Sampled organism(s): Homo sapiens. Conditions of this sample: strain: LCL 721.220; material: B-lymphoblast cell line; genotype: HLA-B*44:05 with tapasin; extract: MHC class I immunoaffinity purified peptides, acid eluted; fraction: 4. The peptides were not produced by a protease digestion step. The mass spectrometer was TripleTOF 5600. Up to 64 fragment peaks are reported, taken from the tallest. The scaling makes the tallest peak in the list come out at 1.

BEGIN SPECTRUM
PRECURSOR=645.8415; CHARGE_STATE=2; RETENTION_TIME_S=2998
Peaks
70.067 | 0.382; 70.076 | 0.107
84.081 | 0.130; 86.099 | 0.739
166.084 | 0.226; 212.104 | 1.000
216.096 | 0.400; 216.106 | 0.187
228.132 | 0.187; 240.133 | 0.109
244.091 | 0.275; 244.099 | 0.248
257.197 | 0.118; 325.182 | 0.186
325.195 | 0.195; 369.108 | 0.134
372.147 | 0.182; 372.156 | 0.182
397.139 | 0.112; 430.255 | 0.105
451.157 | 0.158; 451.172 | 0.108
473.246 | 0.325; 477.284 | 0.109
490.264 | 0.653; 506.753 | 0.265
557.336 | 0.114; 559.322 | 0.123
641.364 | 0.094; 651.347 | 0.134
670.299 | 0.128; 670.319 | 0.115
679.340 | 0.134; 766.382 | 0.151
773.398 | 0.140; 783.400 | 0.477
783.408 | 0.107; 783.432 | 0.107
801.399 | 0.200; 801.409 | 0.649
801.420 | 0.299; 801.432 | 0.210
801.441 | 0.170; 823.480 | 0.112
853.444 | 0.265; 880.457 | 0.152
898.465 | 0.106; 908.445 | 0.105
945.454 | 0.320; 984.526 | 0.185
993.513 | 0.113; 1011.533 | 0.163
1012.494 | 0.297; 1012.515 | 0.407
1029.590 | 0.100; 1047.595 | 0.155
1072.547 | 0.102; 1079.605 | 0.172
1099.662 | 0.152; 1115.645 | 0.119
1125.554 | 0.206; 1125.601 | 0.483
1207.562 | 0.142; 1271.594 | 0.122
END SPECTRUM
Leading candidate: NEQKTSLPNLF
Confidence in the match: 99%
Modified residues: none
Backbone bonds with an ion: 6 of 10
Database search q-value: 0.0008
From protein: Ubiquitin carboxyl-terminal hydrolase 48 (USP48, Q86UV5)
Organism: Homo sapiens
Observed mass: 1289.668 Da
Residues whose order the peaks leave open: N1-E2, K4-L7
Ions assigned: 212.10 [internal-PN], 86.10 [immonium L/I], 490.26 [y4+], 801.41 [b7+], 1125.60 [b10+], 783.40 [b7-H2O+], 1012.52 [b9+], 216.10 [a2+], 70.07 [immonium P], 473.25 [y4-NH3+], 244.09 [b2+], 506.75 [b9++], 166.08 [y1+], 228.13 [internal-NL], 372.15 [b3+], 1047.60 [y9+], 880.46 [b8-H2O+], 84.08 [immonium K-NH3], 670.32 [b6-H2O+], 898.47 [b8+], 1029.59 [y9-H2O+]